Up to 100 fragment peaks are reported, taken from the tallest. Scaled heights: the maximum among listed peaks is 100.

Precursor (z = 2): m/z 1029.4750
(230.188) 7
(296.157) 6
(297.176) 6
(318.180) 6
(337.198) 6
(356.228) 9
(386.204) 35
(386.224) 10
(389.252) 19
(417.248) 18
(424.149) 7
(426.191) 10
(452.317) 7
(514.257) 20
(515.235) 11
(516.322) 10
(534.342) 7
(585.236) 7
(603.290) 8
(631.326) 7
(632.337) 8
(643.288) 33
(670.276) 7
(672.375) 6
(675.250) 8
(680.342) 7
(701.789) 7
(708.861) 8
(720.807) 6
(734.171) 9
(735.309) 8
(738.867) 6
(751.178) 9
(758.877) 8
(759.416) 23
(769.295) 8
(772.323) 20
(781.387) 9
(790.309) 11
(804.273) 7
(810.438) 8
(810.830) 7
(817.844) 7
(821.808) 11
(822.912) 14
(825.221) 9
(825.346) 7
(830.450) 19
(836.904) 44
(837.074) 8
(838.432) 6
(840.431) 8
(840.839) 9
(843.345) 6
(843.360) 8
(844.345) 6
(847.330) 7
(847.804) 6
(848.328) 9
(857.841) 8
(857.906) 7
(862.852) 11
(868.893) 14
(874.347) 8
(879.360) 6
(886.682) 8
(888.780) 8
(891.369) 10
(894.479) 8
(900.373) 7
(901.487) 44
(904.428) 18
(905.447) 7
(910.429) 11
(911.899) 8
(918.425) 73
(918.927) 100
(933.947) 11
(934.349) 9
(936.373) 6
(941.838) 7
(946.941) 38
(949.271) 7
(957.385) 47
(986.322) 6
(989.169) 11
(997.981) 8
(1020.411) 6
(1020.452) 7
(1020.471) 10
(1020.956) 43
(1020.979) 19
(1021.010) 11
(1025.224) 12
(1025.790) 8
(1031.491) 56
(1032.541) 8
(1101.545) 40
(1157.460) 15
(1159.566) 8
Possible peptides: {"VM[Oxidation]AVVDKAAEAGGAEEQYGF": "99%"}
Modifications: oxidation on M2
Calculated monoisotopic mass: 2056.9412 Da
Intensity explained: 46%
Backbone bonds with an ion: 12 of 19
Protein match: Microtubule-associated protein 1B (MAP1B, P46821)
Location: 1045-1064
Organism: Homo sapiens
Order not fixed by the main ion series: V1-D6, E10-A11, E16-Q17
Marked peaks:
* 386.204 = internal DKAA
* 631.326 = b6
* 643.288 = y5
* 759.416 = b7
* 772.323 = y6
* 825.346 = y7-18
* 830.450 = b8
* 836.904 = b17^2
* 843.345 = y7
* 844.345 = y7 13C
* 900.373 = y8
* 901.487 = b9
* 918.425 = b18^2
* 918.927 = b18^2 13C
* 946.941 = b19^2
* 957.385 = y9
* 1020.471 = p-18^2
* 1020.956 = p-17^2
* 1020.979 = p-18^2 13C
* 1101.545 = b11
* 1157.460 = y11

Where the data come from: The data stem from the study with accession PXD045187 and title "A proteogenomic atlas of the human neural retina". Species: Homo sapiens. Conditions of this sample: material: neural retina; clinical group: healthy (no visual impairment). The peptides result from digestion with chymotrypsin. Instrument of acquisition: timsTOF Pro 2.